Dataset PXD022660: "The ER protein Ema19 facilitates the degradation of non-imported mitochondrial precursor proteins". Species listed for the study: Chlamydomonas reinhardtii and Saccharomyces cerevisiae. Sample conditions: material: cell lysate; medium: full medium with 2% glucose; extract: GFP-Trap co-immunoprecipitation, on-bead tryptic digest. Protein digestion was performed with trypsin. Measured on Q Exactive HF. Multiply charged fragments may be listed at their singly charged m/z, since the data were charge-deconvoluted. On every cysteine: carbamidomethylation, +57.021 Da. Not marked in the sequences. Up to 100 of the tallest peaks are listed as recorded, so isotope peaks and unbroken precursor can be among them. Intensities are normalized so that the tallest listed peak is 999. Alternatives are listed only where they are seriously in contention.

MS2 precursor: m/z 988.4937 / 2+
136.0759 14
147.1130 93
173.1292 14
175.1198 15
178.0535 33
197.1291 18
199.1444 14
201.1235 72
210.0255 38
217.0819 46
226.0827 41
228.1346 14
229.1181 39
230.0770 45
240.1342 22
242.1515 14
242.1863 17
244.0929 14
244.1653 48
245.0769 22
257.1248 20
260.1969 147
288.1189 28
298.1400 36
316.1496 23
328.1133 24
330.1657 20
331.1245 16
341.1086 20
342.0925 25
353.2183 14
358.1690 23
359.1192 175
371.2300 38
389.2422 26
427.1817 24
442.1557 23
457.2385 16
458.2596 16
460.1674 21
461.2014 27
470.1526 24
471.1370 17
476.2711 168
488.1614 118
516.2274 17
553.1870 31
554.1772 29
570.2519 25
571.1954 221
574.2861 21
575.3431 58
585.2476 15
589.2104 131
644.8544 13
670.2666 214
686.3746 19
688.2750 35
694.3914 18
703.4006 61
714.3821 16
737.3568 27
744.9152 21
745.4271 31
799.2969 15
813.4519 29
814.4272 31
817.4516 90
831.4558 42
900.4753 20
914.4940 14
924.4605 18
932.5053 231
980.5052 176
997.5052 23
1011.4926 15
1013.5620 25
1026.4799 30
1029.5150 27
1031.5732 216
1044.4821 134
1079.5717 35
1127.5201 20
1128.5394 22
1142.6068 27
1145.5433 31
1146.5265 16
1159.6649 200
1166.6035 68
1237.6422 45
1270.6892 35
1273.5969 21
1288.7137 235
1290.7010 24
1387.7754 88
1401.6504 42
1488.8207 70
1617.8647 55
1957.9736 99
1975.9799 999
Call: [Acetyl]-SNDETVEKVTQQVSELK [high, 99%]
Theoretical neutral mass: 1974.9746 Da
Taxon: Saccharomyces cerevisiae
Residues the ladder does not order: S1-N2
Fragment ions: 147.1130 -> y1; 260.1969 -> y2; 389.2422 -> y3; 476.2711 -> y4; 575.3431 -> y5; 703.4006 -> y6; 831.4558 -> y7; 932.5053 -> y8; 1031.5732 -> y9; 1159.6649 -> y10; 1288.7137 -> y11; 644.8544 -> y11^2; 1387.7754 -> y12; 694.3914 -> y12^2; 1488.8207 -> y13; 744.9152 -> y13^2; 1617.8647 -> y14; 244.0929 -> b2; 359.1192 -> b3; 488.1614 -> b4; 589.2104 -> b5; 688.2750 -> b6; 1044.4821 -> b9; 1145.5433 -> b10; 1273.5969 -> b11; 1401.6504 -> b12; 242.1863 -> y2-H2O; 371.2300 -> y3-H2O; 458.2596 -> y4-H2O; 686.3746 -> y6-NH3; 813.4519 -> y7-H2O; 814.4272 -> y7-NH3; 914.4940 -> y8-H2O; 1013.5620 -> y9-H2O; 1270.6892 -> y11-H2O; 226.0827 -> b2-H2O; 341.1086 -> b3-H2O; 342.0925 -> b3-NH3; 470.1526 -> b4-H2O; 471.1370 -> b4-NH3; 571.1954 -> b5-H2O; 670.2666 -> b6-H2O; 1026.4799 -> b9-H2O; 1127.5201 -> b10-H2O; 331.1245 -> a3; 460.1674 -> a4; 1975.9799 -> prec; 173.1292 -> int(TV-CO); 201.1235 -> int(TV); 217.0819 -> int(SE); 228.1346 -> int(QV); 229.1181 -> int(VE); 230.0770 -> int(ND); 245.0769 -> int(DE); 257.1248 -> int(QQ); 298.1400 -> int(VSE-H2O); 316.1496 -> int(VSE); 330.1657 -> int(ETV); 358.1690 -> int(TQQ); 457.2385 -> int(VTQQ)